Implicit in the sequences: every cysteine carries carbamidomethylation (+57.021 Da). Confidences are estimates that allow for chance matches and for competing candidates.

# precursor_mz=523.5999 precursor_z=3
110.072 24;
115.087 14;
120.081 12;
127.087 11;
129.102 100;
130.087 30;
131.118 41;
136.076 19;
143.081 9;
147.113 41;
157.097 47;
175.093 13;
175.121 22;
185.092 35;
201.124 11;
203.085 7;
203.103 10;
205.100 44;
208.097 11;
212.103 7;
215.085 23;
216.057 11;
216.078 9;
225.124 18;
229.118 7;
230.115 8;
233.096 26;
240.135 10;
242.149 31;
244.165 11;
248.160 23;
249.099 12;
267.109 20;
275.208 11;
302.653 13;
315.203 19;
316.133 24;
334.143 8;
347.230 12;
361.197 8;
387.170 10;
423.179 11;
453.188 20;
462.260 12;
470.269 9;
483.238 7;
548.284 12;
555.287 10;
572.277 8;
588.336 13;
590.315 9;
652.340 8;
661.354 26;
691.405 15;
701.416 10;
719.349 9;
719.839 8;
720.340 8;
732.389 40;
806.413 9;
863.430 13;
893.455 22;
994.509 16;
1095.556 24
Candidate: IQTMTTSDTKDVTK [99%]
Calculated monoisotopic mass: 1567.7763 Da | Mass error: +1.0 ppm | Bonds covered: 10 of 13 | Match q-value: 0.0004 | Protein's organism: Brachypodium distachyon | Measured neutral mass: 1567.778 Da | Order not shown by the fragments: I1-Q2, T3-M4, T9-K10
Fragment matches: y1 at 147.11; y2 at 248.16; y3 at 347.23; y4 at 462.26; y6 at 691.41; y7 at 806.41; y8 at 893.46; y9 at 994.51; y10 at 1095.56; y10++ at 548.28; b2 at 242.15; y1-H2O at 129.10; y1-NH3 at 130.09; y13-H2O++ at 719.35; y13-NH3++ at 719.84; b2-NH3 at 225.12; a3 at 315.20; TMT-H2O internal at 316.13; TMT internal at 334.14; y13-NH3++ isotope at 720.34

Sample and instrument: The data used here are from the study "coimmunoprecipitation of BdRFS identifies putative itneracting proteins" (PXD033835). Sample source (organism): Brachypodium distachyon. Co-IP eluates run briefly on 12.5% SDS-PAGE, excised as single band, reduced, alkylated, in-gel trypsin digested; nanoLC on C18 PepMap 25 cm, 30 min gradient; Q Exactive HF-X top-15 DDA with HCD. Conditions of this sample: material: leaf; health: healthy; extract: co-immunoprecipitation eluate, in-gel trypsin digest. Digestion of the proteins employed trypsin. Fragmented using HCD.